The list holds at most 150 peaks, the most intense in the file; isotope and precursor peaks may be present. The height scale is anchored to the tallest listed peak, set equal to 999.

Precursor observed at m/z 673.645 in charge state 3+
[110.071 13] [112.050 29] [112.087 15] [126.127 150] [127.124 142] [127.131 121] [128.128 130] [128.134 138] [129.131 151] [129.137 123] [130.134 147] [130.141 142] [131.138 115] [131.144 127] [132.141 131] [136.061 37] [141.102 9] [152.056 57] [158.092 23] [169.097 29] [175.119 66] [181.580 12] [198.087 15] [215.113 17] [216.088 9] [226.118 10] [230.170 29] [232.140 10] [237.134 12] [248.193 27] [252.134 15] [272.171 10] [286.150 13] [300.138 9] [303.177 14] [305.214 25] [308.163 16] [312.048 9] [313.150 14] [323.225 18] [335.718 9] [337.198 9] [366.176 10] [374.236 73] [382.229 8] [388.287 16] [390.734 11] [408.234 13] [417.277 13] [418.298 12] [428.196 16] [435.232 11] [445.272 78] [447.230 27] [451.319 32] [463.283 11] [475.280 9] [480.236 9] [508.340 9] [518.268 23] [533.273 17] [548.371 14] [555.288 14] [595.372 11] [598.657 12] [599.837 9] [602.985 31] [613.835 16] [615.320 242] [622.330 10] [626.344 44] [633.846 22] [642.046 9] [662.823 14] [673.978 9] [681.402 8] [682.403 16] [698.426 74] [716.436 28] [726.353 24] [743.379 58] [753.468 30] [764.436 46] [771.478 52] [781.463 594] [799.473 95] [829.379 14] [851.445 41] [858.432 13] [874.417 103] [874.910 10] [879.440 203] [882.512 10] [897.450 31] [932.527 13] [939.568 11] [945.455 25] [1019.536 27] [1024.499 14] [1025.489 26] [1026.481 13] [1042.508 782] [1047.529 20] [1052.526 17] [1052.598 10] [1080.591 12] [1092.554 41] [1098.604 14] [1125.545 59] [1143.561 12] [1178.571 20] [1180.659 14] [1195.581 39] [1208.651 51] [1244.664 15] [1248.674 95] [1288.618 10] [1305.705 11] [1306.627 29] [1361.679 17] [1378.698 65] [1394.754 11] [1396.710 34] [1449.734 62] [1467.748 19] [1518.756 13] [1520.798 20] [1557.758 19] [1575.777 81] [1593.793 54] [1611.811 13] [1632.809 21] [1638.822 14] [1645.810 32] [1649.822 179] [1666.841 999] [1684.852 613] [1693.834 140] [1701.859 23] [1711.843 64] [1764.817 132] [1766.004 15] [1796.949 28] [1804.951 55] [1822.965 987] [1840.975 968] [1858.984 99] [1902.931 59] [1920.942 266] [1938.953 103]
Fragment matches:
175.119: y(1)+ +R
232.140: y(2)+ +G
303.177: y(3)+ +A
447.230: y(5)+ +GS
518.268: y(6)+ +A
615.320: y(7)+ +P
308.163: y(7)++
743.379: y(8)+ +Q
874.417: y(9)+ +M
945.455: y(10)+ +A
1042.508: y(11)+ +P
158.092: y(1)-NH3+
215.113: y(2)-NH3+
286.150: y(3)-NH3+
726.353: y(8)-NH3+
1024.499: y(11)-H2O+
1025.489: y(11)-NH3+
1125.545: y(12)-H3PO4+
1378.698: y(14)-H3PO4+
1449.734: y(15)-H3PO4+
445.272: b(2)-H3PO4+
698.426: b(4)-H3PO4+
879.440: b(5)-H3PO4+
1047.529: b(7)-H3PO4+
1178.571: b(8)-H3PO4+
1306.627: b(9)-H3PO4+
226.118: PAG internal
300.138: PAM internal
313.150: PAGS internal
428.196: PAMQ internal
112.087: immonium R-NH3
305.214: tag ion
126.127: reporter
127.124: reporter
127.131: reporter
128.128: reporter
128.134: reporter
129.131: reporter
129.137: reporter
130.134: reporter
130.141: reporter
131.138: reporter
131.144: reporter
132.141: reporter
Best hit: (tmtpro)-S(ph)APRT(ph)PAMQPAGSAGR
Reliability: 99%
Mods: a TMTpro tag on the N-terminus, phosphorylation on S1 and phosphorylation on T5
Chemical formula: C71[13C]7H134N24[15N]2O30P2S
Explained intensity: 34%
Cleavages seen: 10 of 15
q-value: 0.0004
Precursor neutral mass: 2017.913 Da
Residues whose order the peaks leave open: S1-T5, G12-S13

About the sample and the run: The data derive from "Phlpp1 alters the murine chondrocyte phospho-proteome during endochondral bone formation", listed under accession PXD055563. Sample species: Mus musculus. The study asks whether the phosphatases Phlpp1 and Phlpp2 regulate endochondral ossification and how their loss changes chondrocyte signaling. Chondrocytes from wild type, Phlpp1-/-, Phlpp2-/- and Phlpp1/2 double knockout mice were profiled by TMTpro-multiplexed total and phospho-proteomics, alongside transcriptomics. Recorded for this sample: material: chondrocytes; extract: phosphopeptide enriched (Fe-NTA); fraction: 07. Peptides were generated by digestion with trypsin. MS/MS acquired on Orbitrap Fusion Lumos.